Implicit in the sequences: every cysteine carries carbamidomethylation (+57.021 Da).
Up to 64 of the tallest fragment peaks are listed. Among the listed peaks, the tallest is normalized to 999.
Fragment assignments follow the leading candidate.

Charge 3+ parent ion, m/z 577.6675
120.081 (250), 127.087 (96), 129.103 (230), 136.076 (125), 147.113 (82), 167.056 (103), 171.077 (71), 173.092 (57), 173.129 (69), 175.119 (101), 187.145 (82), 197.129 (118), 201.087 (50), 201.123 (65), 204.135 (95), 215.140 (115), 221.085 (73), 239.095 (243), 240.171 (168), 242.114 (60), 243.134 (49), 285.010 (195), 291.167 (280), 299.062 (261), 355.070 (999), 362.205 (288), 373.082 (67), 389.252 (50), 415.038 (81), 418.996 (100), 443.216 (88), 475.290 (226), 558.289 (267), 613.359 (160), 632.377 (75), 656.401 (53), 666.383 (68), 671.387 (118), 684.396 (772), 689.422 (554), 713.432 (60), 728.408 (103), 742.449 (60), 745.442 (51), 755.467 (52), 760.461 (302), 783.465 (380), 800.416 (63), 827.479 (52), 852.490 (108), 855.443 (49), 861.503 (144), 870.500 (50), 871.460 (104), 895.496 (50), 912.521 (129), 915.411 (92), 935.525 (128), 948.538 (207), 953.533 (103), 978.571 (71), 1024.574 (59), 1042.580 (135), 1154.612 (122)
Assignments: 147.113 [y1] | 204.135 [y2] | 291.167 [y3] | 362.205 [y4] | 475.290 [y5] | 689.422 [y7] | 760.461 [y8] | 861.503 [y9] | 948.538 [y10] | 613.359 [b5] | 684.396 [b6] | 783.465 [b7] | 870.500 [b8] | 1042.580 [b10] | 129.103 [y1-H2O] | 173.092 [y4-NH3++] | 742.449 [y8-H2O] | 666.383 [b6-H2O] | 852.490 [b8-H2O] | 953.533 [b9-H2O] | 1024.574 [b10-H2O] | 656.401 [a6] | 755.467 [a7] | 187.145 [internal-LT-CO] | 197.129 [internal-LT-H2O] | 201.087 [internal-EA] | 215.140 [internal-LT] | 243.134 [internal-LE] | 443.216 [internal-LEEA]
Proposed sequence: KILEEAVSTALTLASGK 0.99
PTMs: none
Molecular formula: C76H135N19O26
Error: -1.1 ppm
Explained intensity: 51%
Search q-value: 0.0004
Measured neutral mass: 1729.981 Da
Order not fixed by the main ion series: K1-E5, L11-T12

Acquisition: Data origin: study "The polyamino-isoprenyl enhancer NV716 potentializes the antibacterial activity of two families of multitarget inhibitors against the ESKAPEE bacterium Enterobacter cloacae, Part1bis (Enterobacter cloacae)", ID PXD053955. The analysed material came from Enterobacter cloacae. Sample conditions: strain: ATCC 23355; material: cell lysate; extract: streptavidin enrichment of click-labelled proteins. The peptides result from digestion with trypsin. Instrument | Q Exactive Plus. Processing: isotope clusters collapsed and converted to charge 1; other peaks left as measured.